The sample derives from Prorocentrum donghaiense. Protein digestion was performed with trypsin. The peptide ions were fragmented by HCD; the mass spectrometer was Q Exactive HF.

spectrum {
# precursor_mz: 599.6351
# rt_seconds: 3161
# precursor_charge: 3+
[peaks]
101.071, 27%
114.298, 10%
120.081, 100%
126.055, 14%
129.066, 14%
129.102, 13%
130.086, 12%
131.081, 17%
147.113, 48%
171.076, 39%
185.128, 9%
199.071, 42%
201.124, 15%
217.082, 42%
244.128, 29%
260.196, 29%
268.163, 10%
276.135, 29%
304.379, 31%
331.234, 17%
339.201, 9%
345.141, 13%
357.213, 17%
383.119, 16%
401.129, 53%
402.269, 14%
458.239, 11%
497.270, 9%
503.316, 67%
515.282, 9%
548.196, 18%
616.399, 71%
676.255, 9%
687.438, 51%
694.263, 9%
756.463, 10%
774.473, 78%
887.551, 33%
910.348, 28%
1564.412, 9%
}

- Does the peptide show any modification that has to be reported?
  Nope.

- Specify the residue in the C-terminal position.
  K (lysine).

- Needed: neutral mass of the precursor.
  Take the m/z, subtract 1.00728, multiply what remains by 3, and you get 1795.883 Da.

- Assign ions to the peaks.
  y1 +K 147.113, y2 +I 260.196, y3 +A 331.234, y4 +A 402.269, y5 +T 503.316, y6 +L 616.399, y7 +A 687.438, y8 +S 774.473, y9 +L 887.551, b2 +ES 217.082, b6 694.263, b8 +TD 910.348, y1-H2O 129.102, y1-NH3 130.086, y8-H2O 756.463, b2-H2O 199.071, b4-H2O 401.129, b5-H2O 548.196, b6-H2O 676.255, AL internal 185.128, LS internal 201.124, TAA internal 244.128, FQ internal 276.135, QTD internal 345.141, ALTA internal 357.213, Q immonium 101.071, F immonium 120.081

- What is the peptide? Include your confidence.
  ESSDFQTDLSALTAAIK (99%)

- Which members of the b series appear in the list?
  b2, b6 and b8.

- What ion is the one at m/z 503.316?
  m/z 503.316 represents y5, namely the last 5 residues (TAAIK), charge 1+.

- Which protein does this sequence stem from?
  Uncharacterized protein (PCOR1329_LOCUS59557, A0ABN9VR52, Prorocentrum cordatum), residues 139 to 155.

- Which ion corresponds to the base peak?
  Assignment for m/z 120.081: F immonium, i.e. the immonium ion of phenylalanine.